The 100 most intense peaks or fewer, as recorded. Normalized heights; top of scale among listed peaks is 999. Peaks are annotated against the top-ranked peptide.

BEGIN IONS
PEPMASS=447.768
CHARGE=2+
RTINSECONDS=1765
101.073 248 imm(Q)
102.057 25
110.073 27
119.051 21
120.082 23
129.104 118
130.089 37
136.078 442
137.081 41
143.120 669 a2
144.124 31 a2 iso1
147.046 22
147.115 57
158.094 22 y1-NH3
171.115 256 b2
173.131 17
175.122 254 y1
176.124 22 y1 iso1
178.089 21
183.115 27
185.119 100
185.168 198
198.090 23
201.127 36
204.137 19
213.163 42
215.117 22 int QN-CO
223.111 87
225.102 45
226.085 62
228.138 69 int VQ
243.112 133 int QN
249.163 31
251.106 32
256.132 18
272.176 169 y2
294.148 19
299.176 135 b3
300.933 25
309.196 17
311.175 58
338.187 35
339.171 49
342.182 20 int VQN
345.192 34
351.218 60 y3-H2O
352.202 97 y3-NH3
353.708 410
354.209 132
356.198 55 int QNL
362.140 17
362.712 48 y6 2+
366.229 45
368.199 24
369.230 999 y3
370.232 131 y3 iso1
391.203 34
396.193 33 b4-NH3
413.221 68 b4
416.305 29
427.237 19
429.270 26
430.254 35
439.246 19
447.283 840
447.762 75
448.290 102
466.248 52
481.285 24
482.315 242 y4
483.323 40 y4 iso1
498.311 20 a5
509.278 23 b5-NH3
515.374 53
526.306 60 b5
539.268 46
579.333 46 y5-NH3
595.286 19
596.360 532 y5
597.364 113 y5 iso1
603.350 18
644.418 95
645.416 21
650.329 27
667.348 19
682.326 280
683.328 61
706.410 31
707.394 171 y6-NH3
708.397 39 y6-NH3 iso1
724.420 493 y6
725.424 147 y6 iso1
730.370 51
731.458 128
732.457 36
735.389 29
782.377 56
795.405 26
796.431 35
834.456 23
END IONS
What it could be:
#1 AVQNLPPR - very high
Modifications: none; Chemical formula: C39H67N13O11; Matched intensity: 54%; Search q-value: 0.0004; Measured neutral mass: 893.521 Da

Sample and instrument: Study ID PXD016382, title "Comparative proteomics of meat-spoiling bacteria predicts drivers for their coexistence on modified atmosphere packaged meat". The proteins underwent trypsin digestion. Recorded with HCD fragmentation (instrument: Q Exactive HF-X).